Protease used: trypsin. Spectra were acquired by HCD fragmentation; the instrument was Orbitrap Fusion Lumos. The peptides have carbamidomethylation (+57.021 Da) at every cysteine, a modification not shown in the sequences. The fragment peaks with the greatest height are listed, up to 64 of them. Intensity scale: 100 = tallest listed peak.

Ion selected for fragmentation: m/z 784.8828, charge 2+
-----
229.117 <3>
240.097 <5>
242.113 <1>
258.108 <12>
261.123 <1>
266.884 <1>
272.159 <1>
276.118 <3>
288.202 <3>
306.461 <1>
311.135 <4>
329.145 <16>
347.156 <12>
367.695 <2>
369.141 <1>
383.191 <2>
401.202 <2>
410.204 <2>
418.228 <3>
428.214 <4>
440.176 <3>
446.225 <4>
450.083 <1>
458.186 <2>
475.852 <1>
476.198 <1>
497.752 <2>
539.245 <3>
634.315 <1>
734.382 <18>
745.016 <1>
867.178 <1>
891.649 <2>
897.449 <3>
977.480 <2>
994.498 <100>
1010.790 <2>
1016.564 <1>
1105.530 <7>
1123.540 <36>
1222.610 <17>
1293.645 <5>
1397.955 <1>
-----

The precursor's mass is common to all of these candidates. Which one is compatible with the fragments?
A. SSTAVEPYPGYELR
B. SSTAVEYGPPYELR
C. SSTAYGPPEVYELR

Option A: SSTAVEPYPGYELR.

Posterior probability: 99%
Peak labels: 229.117: internal-VE, 258.108: b3-H2O, 261.123: internal-PY, 272.159: internal-TAV, 276.118: b3, 288.202: y2, 329.145: b4-H2O, 347.156: b4, 401.202: internal-TAVE, 418.228: a5, 428.214: b5-H2O, 446.225: b5, 497.752: y8^2, 734.382: y6, 897.449: y7, 977.480: y8-NH3, 994.498: y8, 1105.530: y9-H2O, 1123.540: y9, 1222.610: y10, 1293.645: y11